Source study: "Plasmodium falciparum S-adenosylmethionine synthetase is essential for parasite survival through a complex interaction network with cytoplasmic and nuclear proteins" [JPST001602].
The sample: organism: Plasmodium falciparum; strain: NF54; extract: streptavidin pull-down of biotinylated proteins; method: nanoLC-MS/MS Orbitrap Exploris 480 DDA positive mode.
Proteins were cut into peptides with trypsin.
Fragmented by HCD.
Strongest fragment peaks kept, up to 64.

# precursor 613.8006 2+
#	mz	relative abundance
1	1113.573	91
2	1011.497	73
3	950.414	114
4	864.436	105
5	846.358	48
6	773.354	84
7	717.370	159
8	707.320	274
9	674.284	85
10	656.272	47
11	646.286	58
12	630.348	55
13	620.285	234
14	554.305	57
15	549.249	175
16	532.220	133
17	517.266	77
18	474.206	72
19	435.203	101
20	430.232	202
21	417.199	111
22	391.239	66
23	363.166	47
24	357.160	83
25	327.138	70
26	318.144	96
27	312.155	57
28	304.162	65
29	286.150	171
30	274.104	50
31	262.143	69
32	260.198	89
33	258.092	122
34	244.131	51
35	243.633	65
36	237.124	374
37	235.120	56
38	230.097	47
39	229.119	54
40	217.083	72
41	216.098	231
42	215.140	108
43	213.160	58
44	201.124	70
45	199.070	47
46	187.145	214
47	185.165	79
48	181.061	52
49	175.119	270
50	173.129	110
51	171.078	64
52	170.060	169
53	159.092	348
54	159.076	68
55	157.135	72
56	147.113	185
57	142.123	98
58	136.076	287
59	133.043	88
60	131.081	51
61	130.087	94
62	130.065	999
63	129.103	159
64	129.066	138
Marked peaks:
ion	m/z
y1 +K	147.113
y2 +L	260.198
y3 +M	391.239
y4 +Y	554.305
y5 +Y	717.370
y6 +F	864.436
y7 +F	1011.497
b2 +TN	216.098
b3 +F	363.166
y1-H2O	129.103
y1-NH3	130.087
b2-NH3	199.070
b5-NH3	656.272
immonium Y	136.076
Putative peptide: TNFFYYMLK, 99%
Modified residues: none
Monoisotopic mass: 1225.5842 Da
Cleavages seen: 7 of 8
Neutral mass: 1225.587 Da
Order taken from the database: T1-N2